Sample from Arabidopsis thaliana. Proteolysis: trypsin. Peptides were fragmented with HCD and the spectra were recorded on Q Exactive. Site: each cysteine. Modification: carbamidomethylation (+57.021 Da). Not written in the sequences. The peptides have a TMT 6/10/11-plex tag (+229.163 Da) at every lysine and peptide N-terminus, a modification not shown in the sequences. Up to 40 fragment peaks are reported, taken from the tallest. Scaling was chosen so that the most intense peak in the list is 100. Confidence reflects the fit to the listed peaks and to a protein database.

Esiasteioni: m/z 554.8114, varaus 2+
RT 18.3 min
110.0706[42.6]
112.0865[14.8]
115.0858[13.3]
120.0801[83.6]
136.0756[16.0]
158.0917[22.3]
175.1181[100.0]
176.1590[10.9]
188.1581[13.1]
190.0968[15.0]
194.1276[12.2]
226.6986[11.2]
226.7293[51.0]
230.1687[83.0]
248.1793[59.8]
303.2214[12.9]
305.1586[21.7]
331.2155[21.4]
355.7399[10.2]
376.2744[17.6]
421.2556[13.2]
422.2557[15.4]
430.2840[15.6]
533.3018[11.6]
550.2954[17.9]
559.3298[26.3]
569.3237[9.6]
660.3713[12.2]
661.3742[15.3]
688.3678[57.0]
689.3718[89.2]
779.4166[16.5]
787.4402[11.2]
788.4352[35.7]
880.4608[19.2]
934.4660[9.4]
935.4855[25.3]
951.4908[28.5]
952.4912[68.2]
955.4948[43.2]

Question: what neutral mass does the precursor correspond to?
It is 1107.608 Da, since (m/z − 1.00728) × 2 gives that value.

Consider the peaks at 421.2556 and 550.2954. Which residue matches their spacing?
The match is glutamate (E): gap 129.0398, residue mass 129.0426.

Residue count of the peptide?
It contains 7 residues.

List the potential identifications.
{"TVEEVFR": 0.99}

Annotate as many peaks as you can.
ion	m/z
y1	175.1181
imm F	120.0801
cleaved tag	230.1687
b4	688.3678
b3	559.3298
y1-NH3	158.0917
y2-NH3	305.1586
b1	331.2155
y4	550.2954
b2	430.2840
imm R-NH3	112.0865
y3	421.2556
a1	303.2214
a4	660.3713
b5	787.4402

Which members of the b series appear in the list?
b1, b2, b3, b4 and b5.